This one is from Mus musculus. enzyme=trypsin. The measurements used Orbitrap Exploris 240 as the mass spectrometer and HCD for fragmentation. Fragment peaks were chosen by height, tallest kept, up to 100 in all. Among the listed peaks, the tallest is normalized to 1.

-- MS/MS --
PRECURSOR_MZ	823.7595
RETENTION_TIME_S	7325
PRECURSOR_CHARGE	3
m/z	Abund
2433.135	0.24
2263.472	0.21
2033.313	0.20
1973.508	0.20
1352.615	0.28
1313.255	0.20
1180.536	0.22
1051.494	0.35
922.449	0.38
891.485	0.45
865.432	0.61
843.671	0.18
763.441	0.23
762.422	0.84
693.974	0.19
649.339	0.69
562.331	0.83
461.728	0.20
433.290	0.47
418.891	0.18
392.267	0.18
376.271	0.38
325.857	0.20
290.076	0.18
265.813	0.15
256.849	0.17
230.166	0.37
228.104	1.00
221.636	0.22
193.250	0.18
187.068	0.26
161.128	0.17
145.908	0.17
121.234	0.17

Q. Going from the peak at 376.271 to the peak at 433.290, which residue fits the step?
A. A residue mass of 57.021, that of glycine (G), matches the observed gap of 57.019.

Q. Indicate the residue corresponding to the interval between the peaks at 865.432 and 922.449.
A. The match is glycine (G): gap 57.017, residue mass 57.021.

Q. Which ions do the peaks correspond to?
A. {"376.27": "y1", "433.29": "y2", "562.33": "y3", "891.49": "y6", "649.34": "b5", "762.42": "b6", "865.43": "b7", "922.45": "b8", "1051.49": "b9", "1180.54": "b10", "1352.62": "b12", "187.07": "internal GE", "290.08": "internal CGE", "230.17": "tag ion"}

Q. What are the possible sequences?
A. [TMT6plex]-GAGAYICGEETALIESIEGK[TMT6plex], probability 99%